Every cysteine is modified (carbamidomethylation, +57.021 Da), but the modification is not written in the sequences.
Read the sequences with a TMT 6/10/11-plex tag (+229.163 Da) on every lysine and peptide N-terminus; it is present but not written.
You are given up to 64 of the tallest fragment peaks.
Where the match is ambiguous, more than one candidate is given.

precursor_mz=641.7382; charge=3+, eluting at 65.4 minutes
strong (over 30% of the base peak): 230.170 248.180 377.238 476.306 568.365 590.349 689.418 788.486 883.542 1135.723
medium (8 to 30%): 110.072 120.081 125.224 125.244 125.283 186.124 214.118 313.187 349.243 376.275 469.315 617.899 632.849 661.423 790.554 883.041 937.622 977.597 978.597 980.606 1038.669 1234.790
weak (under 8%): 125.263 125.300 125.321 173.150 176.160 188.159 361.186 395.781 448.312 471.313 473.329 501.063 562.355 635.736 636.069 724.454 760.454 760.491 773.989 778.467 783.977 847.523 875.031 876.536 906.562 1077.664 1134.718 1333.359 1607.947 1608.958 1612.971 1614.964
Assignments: 376.275 [y1 +K], 790.554 [y3 +GK], 395.781 [y3 2+], 937.622 [y4 +F], 469.315 [y4 2+], 1038.669 [y5 +T], 1135.723 [y6 +P], 568.365 [y6 2+], 1234.790 [y7 +V], 617.899 [y7 2+], 724.454 [y9 2+ +NV], 773.989 [y10 2+ +V], 377.238 [b1 +F], 476.306 [b2 +V], 590.349 [b3 +N], 689.418 [b4 +V], 788.486 [b5 +V], 349.243 [a1], 448.312 [a2], 562.355 [a3], 661.423 [a4], 760.491 [a5], 635.736 [precursor-H2O 3+], 636.069 [precursor-NH3 3+], 186.124 [internal VN-CO], 214.118 [internal VN], 313.187 [internal VNV], 760.454 [internal PTFGK], 120.081 [immonium F], 230.170 [cleaved tag]
Candidate sequences:
1. FVNVVPTFGKK 99%
Modifications: only the fixed ones
Mass error: -1.8 ppm
Share of listed intensity explained: 71%
Cleavages seen: 9 of 10
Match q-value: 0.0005
Protein match: Ubiquitin-like domain-containing protein (faua, A0A8C5F7D4)
Location: 116-126
Protein's organism: Gadus morhua

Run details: Organism: Gadus morhua. Liver lysed in urea, trypsin digested, TMT 10-plex labelled, high-pH reversed-phase fractionated into 8 fractions, 2-hour nano-LC gradient, Q Exactive HF. Experimental condition: material: liver. The enzyme used for digestion was trypsin. Fragmentation method: HCD.